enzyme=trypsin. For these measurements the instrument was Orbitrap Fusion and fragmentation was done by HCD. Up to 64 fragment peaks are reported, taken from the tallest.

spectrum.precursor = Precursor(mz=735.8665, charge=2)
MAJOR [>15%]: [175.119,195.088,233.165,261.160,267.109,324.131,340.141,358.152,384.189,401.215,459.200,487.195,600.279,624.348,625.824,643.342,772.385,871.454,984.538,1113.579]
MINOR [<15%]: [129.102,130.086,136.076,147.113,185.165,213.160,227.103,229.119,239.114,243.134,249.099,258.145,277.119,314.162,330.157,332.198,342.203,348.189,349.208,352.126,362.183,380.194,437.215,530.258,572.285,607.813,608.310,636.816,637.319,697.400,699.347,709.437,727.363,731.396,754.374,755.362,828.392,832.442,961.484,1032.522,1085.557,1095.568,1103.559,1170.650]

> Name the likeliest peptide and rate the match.
YGHEIVEIEPER 0.99

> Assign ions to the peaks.
* 136.076 = immonium Y
* 175.119 = y1
* 185.165 = int IV-CO
* 195.088 = int GH
* 213.160 = int IV
* 227.103 = int EP
* 229.119 = int VE
* 239.114 = int HE-CO
* 243.134 = int EI
* 249.099 = int HE-H2O
* 267.109 = int HE
* 324.131 = int GHE
* 330.157 = a3
* 340.141 = b3-H2O
* 342.203 = int EIV
* 358.152 = b3
* 362.183 = int HEI-H2O
* 380.194 = int HEI
* 384.189 = y3-NH3
* 401.215 = y3
* 437.215 = int GHEI
* 459.200 = a4
* 487.195 = b4
* 530.258 = y4
* 572.285 = a5
* 600.279 = b5
* 625.824 = y10++
* 643.342 = y5
* 699.347 = b6
* 754.374 = y6-H2O
* 755.362 = y6-NH3
* 772.385 = y6
* 828.392 = b7
* 871.454 = y7
* 984.538 = y8
* 1095.568 = y9-H2O
* 1113.579 = y9

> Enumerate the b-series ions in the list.
b3, b4, b5, b6 and b7.

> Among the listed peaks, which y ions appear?
y1, y3, y4, y5, y6, y7, y8, y9 and y10.

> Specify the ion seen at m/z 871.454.
The m/z 871.454 peak is y7, meaning the last 7 residues (VEIEPER), charge 1+.